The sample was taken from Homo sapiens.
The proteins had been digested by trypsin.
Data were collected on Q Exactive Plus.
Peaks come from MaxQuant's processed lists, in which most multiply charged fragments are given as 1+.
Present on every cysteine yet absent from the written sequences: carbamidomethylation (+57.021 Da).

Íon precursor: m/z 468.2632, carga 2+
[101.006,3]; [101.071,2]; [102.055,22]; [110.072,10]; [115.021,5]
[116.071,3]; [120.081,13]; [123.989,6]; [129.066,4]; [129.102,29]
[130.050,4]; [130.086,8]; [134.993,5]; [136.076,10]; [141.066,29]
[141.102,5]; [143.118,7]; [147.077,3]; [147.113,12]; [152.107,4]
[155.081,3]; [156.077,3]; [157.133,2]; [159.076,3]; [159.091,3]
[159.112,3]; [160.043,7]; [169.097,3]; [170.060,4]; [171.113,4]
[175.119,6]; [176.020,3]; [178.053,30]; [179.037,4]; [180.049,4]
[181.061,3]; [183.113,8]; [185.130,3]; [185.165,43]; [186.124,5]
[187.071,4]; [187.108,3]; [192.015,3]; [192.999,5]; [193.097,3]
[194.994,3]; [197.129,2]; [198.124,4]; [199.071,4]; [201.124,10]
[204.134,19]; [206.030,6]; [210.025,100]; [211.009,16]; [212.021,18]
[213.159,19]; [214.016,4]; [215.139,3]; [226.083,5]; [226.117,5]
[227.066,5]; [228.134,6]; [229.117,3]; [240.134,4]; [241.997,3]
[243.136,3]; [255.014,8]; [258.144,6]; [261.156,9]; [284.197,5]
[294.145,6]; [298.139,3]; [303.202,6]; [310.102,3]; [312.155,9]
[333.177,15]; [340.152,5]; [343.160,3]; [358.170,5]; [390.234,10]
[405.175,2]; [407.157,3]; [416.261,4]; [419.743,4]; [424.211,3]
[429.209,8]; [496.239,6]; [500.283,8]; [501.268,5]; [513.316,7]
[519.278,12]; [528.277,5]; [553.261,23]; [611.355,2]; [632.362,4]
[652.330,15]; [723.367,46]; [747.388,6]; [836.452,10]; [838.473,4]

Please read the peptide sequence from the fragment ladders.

The precursor at m/z 468.2632 with charge 2+ has a neutral mass of 934.512 Da.

y ions read from the C-terminal end; the starting point is water plus a proton (19.018):
y1 147.113: +128.095 = K
y ion 333.177: +186.064 = a gap that could be W, or A + D, or E + G
y ion 496.239: +163.062 = Y
y ion 553.261: +57.022 = G
y ion 652.330: +99.069 = V
y ion 723.367: +71.037 = A
y ion 836.452: +113.085 = L/I
Step from the last y ion to MH+: 99.07 = V

b ladder from the N-terminus, baseline proton = 1.007:
b2 213.159: +212.152 = a gap that could be L/I + V
b3 284.197: +71.038 = A

Result: VLAVGY[186.064]K, incomplete where a mass is shown. Leu and Ile weigh the same, so both are written L.

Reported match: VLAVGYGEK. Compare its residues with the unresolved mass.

186.064 Da is GE, whose residues add up to 186.064.
The whole peptide comes to 934.512 Da, against 934.512 measured.

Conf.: very high, 98%
Assigned peaks:
102.06	imm(E)
129.10	y1-H2O
130.09	y1-NH3
136.08	imm(Y)
147.11	y1
185.17	a2
213.16	b2
228.13	internal AVG
258.14	y2-H2O
284.20	b3
333.18	y3
407.16	internal GYGE
496.24	y4
553.26	y5
652.33	y6
723.37	y7
836.45	y8